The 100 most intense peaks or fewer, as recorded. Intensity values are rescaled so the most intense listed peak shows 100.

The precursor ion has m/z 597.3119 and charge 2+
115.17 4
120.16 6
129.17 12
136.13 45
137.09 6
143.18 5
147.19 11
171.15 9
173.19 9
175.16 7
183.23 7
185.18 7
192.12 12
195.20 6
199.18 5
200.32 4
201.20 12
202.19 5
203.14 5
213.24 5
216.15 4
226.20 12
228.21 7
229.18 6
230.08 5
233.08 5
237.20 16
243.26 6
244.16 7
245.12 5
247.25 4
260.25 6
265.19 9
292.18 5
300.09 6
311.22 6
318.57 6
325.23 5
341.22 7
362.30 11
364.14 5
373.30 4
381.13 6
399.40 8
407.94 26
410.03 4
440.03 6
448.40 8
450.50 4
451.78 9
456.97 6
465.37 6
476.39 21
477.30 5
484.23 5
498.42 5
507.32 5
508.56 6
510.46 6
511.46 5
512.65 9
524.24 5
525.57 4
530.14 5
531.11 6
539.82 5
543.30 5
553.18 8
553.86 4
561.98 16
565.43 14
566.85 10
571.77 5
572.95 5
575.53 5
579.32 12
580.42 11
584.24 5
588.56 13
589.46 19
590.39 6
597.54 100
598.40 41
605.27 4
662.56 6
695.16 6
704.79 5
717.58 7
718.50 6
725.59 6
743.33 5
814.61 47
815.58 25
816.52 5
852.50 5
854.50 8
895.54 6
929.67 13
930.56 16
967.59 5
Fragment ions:
* 175.16 = y1 +R
* 476.39 = y4 +TTV
* 589.46 = y5 +L
* 717.58 = y6 +Q
* 814.61 = y7 +P
* 407.94 = y7^2
* 929.67 = y8 +D
* 265.19 = b2 +YT
* 477.30 = b4 +DP
* 605.27 = b5 +Q
* 247.25 = b2-H2O
* 362.30 = b3-H2O
* 237.20 = a2
* 588.56 = precursor-H2O^2
* 590.39 = y5 iso1
* 815.58 = y7 iso1
Possible sequences:
- YTDPQLTTVR | almost certain
Formula: C52H84N14O18
Calculated monoisotopic mass: 1192.6088 Da
Precursor error: +0.4 ppm
Bond coverage: 6 of 9
Measured neutral mass: 1192.609 Da

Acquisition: Proteins were subjected to digestion with trypsin. The technique used to fragment the peptides was HCD. Low-resolution MS/MS; allow 0.5 m/z on fragment masses.